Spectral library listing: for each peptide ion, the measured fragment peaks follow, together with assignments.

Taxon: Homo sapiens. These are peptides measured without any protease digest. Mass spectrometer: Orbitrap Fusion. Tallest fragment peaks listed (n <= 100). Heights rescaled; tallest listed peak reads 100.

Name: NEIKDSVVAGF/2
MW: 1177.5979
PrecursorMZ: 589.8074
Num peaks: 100
101.071 4
102.055 26 imm. E
110.071 6
120.081 56 imm. F
129.066 5
129.102 32
132.102 22
136.076 17
143.118 7
157.060 3
164.947 3
166.086 100 y1
169.133 5
171.076 3
171.113 8
173.092 4
173.442 20
175.087 6
176.358 3
177.102 29
183.149 5
185.056 3
187.144 3
187.421 3
197.129 5
199.072 4
201.088 4
201.123 4
213.087 7
215.139 17
216.098 14 a2
221.092 4
223.108 60 y2
226.083 5 b2-H2O
229.118 5
231.098 5
231.114 5
233.150 28
241.082 8
244.093 37 b2
244.129 7
245.075 3
249.124 3
259.093 6
277.118 17
290.173 3
294.144 10 y3
302.134 8 int DSV
315.192 5
315.216 6
315.237 5
315.257 3
326.170 4
343.234 3
344.144 3
357.177 25 b3
364.246 3
372.177 5
385.666 4
401.205 5 int DSVV
412.218 10
419.627 8
419.666 9
419.699 4
419.727 4
430.232 6 int KDSV
437.667 4
485.260 9
488.189 9
501.305 4
511.287 6
529.298 9
543.317 5
567.318 5
574.290 5
600.294 5 b5
657.332 11
659.381 5
687.324 5 b6
742.424 6
751.345 14
752.408 5
753.398 7
758.407 7 a7
768.390 24 b7-H2O
770.416 17
771.409 6
786.399 35 b7
816.415 15
855.506 18
864.414 9
875.576 5
875.678 8
885.470 8 b8
945.458 10
954.901 5
1013.533 5 b10
1071.606 6
1177.450 37
1180.855 6
Chance of being right: 99%

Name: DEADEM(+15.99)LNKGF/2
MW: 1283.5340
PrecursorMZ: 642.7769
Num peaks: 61
102.054 13 imm. E
103.564 2
109.215 3
120.081 22 imm. F
128.660 3
129.102 24
130.365 3
132.753 3
133.988 3
136.076 5
136.907 3
139.385 4
156.737 3
166.086 16 y1
173.092 22 int EA-CO
173.441 41
173.762 4
181.061 25
192.066 21
199.072 10
201.087 9 int EA
208.747 4
209.093 18
217.082 89 a2
223.109 17 y2
226.119 19
226.477 4
242.492 4
243.146 9 int NK
245.077 100 b2
265.027 4
270.109 8
277.086 6 int EM(+15.99)
315.008 5
315.034 7
315.064 6
315.106 7
351.204 36 y3
392.114 9 int DEM(+15.99)
419.428 6
419.468 8
419.501 6
463.150 8 int ADEM(+15.99)
465.247 30 y4
476.264 6
561.308 7 y5-NH3
578.329 10 y5
631.220 11
638.101 6
725.365 9 y6
790.408 7 y7-CH4SO
875.050 12
875.175 13
969.435 33 y8
976.374 14
976.477 20 y9-CH4SO
1040.469 21 y9
1047.441 51
1083.445 13
1084.436 42
1279.504 8
Chance of being right: 99%

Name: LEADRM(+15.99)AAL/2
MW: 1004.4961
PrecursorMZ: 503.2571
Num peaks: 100
102.055 5 imm. E
129.103 3
130.086 2
132.102 9 y1
138.055 2
141.066 2
147.113 3
157.134 1
167.056 2
173.075 1
197.129 2
203.139 4 y2
211.145 2
215.139 41 a2
241.155 3
243.134 20 b2
260.197 4
269.150 2
298.177 1
299.062 7
301.124 3
315.178 6
326.147 1
343.173 3 int ADR
344.977 2
356.194 2
371.169 2
388.193 10
391.712 2
400.231 1
402.189 2 b7^2
409.184 2
413.205 2
415.038 1
421.746 3
423.711 3
454.206 2
469.251 2
470.334 6
471.283 3
472.217 1 int EADR
480.220 2
490.209 6 int ADRM(+15.99)
497.248 3
507.235 4
513.316 11 y5-CH4SO
514.275 2
533.251 7
540.291 3
557.307 1
557.368 5
561.246 15
568.284 6
577.314 5 y5
578.273 5
585.294 6
598.296 2
601.241 3
604.289 6
619.252 2
626.291 1
628.343 10 y6-CH4SO
631.379 1
632.284 9
640.345 2
650.295 1
662.294 4
668.330 3
672.285 3
672.404 5
673.399 2
674.332 2 y6-H2O
681.373 2
690.289 7
692.341 6 y6
697.327 4
699.380 100 y7-CH4SO
711.380 7
715.335 2
732.336 14 b6
739.374 5 b7-CH4SO
743.316 2
745.368 5 y7-H2O
748.354 1
755.431 5
761.326 8
763.378 48 y7
775.379 10 a7
782.418 9
803.374 12 b7
810.412 17 b8-CH4SO
819.429 2
826.473 2
828.423 49 y8-CH4SO
836.455 3
846.416 6 a8
874.411 14 b8
892.421 22 y8
900.449 3
905.480 2
Chance of being right: 99%

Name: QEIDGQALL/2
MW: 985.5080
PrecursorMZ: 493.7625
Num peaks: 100
101.069 8 a1
110.581 15
114.091 18 y1-H2O
120.081 5
129.066 6
129.102 19
132.102 45 y1
132.594 4
133.086 9
136.076 6
157.133 10
173.056 5
173.129 12
173.438 7
173.447 7
176.129 41
185.128 5
186.087 8
190.083 8
194.139 7
197.129 5
200.104 9
201.123 4
212.103 6
215.139 6
220.155 7
229.119 10
230.114 5 a2
233.150 6
240.098 12 b2-H2O
241.081 8 b2-NH3
245.187 14 y2
257.124 5 int GQA
258.109 26 b2
264.181 8
283.104 8
285.156 5
286.140 5 int IDG
301.115 20 int DGQ
303.167 5
308.208 10
311.136 4
326.171 9
329.146 7
340.151 5
352.234 20
353.183 8 b3-H2O
354.166 14 b3-NH3
355.125 4
369.177 5
371.193 16 b3
372.152 14 int DGQA
396.188 7
396.260 26
397.173 4
412.148 4
414.198 8 int IDGQ
423.187 5
430.158 5
440.214 5
440.286 32
468.210 21 b4-H2O
469.192 13 b4-NH3
484.312 22
485.235 4
486.220 9 b4
500.357 6
525.230 24 b5-H2O
526.215 9 b5-NH3
528.339 16
541.190 6
542.257 22
543.241 21 b5
558.216 11
560.268 38
572.365 9
596.270 5
612.227 6
615.383 5
625.293 5
629.252 12
634.402 10
636.266 4
653.290 38 b6-H2O
654.275 12 b6-NH3
660.417 4
671.302 23 b6
678.429 21
707.298 4
722.454 47
724.327 22 b7-H2O
725.312 25 b7-NH3
742.338 15 b7
766.481 77
786.511 6
810.507 100
854.533 67
872.357 5
898.558 17
1231.774 11
Chance of being right: 99%

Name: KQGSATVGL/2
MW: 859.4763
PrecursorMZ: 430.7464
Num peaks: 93
101.070 3 imm. Q
105.066 2
115.087 2
120.081 9
129.102 19
132.102 45 y1
143.118 36
149.045 7
157.097 2
159.077 2
167.056 21
171.113 3 y2-H2O
173.129 5
173.440 6
183.149 3
185.129 2
186.087 2
189.124 41 y2
195.113 1
195.781 1
197.103 2
198.088 2 int GSA-H2O
201.124 2
201.408 1
208.840 1
208.953 6
210.950 2
212.735 2
212.792 1
216.098 3 int GSA
225.043 2
239.150 2 b2-H2O
240.135 4 b2-NH3
242.115 2
244.166 3
257.162 1 b2
258.106 1
259.146 1
267.864 1
273.566 2
278.147 2 b6-H2O^2
281.124 2
283.725 2
284.136 2
297.155 2 b3-NH3
299.136 10
314.182 2 b3
315.912 3
315.940 3
315.965 3
315.986 2
317.146 4 int GSAT
326.147 2
337.097 2
342.019 4
342.995 2
343.016 1
344.977 7
344.997 2
359.028 37
370.209 3
380.194 3
398.203 6
409.185 3
410.167 2
412.195 2
420.615 3
420.654 3
420.740 2
444.259 4 a5
444.293 3
454.244 4 b5-H2O
455.225 2 b5-NH3
462.267 2
472.251 8 b5
511.264 2
520.250 3
531.326 16
537.279 4
538.262 3
555.289 28 b6-H2O
573.300 30 b6
644.374 7 a7
650.275 2
659.383 10
672.366 3 b7
686.988 5
711.379 3 b8-H2O
714.425 4
719.050 96
721.044 100
729.393 4 b8
746.415 25
Chance of being right: 99%

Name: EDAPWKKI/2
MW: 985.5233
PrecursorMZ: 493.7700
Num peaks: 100
101.070 3
102.055 19 a1
116.071 4
118.086 4
125.071 12
129.103 76
130.087 3
132.102 17 y1
141.102 10 int AP-CO
147.113 9
155.082 5
159.077 7
159.092 18 imm. W
169.097 9 int AP
170.060 6
173.093 5
173.445 6
181.061 25
183.113 3
189.088 2
197.129 4
199.072 39
217.082 28 a2
227.067 53 b2-H2O
229.119 5
240.171 5
242.151 2
243.171 10 y2-NH3
245.077 73 b2
252.099 8
256.145 57 int PW-CO
257.124 2
257.198 40 int KK
258.109 2
260.197 49 y2
270.109 7
270.160 5
270.669 31
275.208 9
279.675 5
284.140 100 int PW
298.104 8 b3-H2O
298.156 47
312.120 4
313.214 5
315.182 39 int WK
315.489 2
316.115 5 b3
327.212 6
327.702 7 y5-NH3^2
336.216 84 y5^2
348.732 2
349.152 6
353.182 2
355.177 7 int APW
367.162 5
370.282 3 y3-H2O
371.266 2 y3-NH3
371.735 19 y6^2
388.293 53 y3
395.157 11 b4-H2O
410.205 6
412.235 58 int PWK
420.018 2
429.253 3 y7^2
443.278 15 int WKK
461.288 7
461.762 4
471.293 9
483.272 9 int APWK
484.765 23 parent-H2O^2
522.319 5
535.232 3
540.330 27 int PWKK
541.316 2
553.242 10
556.363 4 y4-H2O
557.349 2 y4-NH3
558.342 35
574.373 45 y4
581.237 8 b5-H2O
584.358 2
611.368 13
612.352 2
629.379 16
653.415 8
654.401 2 y5-NH3
671.426 80 y5
685.465 8
724.451 5
727.349 2 b6
742.463 25 y6
756.442 7
837.430 10 b7-H2O
855.438 61 b7
857.484 8 y7
873.444 8
876.313 2
876.407 2
950.511 4
Chance of being right: 99%